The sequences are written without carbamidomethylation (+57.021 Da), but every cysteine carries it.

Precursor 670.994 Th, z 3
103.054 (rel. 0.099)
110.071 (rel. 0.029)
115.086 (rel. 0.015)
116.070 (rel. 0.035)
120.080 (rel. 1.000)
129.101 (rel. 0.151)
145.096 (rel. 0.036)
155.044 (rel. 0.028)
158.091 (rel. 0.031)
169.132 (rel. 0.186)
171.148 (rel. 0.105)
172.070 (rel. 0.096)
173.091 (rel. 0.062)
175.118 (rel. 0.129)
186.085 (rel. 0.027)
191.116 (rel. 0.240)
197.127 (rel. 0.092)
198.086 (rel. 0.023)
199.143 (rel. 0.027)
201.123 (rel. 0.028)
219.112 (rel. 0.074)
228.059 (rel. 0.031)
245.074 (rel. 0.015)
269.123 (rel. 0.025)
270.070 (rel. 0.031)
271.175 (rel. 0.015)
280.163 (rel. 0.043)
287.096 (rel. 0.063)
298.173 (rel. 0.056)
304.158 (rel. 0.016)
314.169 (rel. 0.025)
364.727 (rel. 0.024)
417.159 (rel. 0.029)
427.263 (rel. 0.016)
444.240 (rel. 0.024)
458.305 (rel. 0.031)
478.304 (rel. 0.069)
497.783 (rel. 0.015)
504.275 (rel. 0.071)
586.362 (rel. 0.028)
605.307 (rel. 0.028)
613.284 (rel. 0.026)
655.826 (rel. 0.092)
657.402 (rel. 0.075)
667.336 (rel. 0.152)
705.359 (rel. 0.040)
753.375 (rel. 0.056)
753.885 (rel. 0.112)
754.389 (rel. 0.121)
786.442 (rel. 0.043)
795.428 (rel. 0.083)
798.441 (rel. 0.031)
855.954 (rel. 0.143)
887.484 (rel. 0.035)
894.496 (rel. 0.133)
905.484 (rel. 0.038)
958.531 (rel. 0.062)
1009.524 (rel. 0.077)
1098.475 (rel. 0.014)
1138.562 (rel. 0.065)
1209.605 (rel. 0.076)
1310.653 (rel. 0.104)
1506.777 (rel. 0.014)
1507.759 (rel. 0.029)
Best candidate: FANGDPVTAEDVKYSIER, probability 99%
Mods: none; Calculated mass: 2009.9694 Da; Share of listed intensity explained: 71%; Backbone bonds with an ion: 13 of 17; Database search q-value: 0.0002; Protein match: Lipoprotein oligopeptide binding protein (SCO1655, Q9RJ53); Location: 112-129; Neutral mass: 2009.960 Da
Fragment matches:
120.080: imm. F
191.116: a2
169.132: PV-28 internal
667.336: y5
894.496: y7
175.118: y1
754.389: y13^2 isotope
753.885: y13^2
1310.653: y11
172.070: NG internal
655.826: y11^2
197.127: PV internal
795.428: y6
1009.524: y8
1209.605: y10
219.112: b2
504.275: y4
1138.562: y9
287.096: NGD internal
173.091: TA internal
298.173: PVT internal
280.163: PVT-18 internal
705.359: y12^2
145.096: TA-28 internal
158.091: y1-17
417.159: TAED internal
201.123: VT internal
605.307: y10^2
186.085: AN internal
304.158: y2
245.074: ED internal
1506.777: y13

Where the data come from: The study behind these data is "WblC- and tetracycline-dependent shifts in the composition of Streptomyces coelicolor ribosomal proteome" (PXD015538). Species sampled: Streptomyces coelicolor A3(2). Conditions of this sample: strain: A3(2); material: 70S ribosome fraction; genotype: wild type; treatment: untreated. Protease: trypsin. The instrument in this experiment was Q Exactive; ions were fragmented by HCD.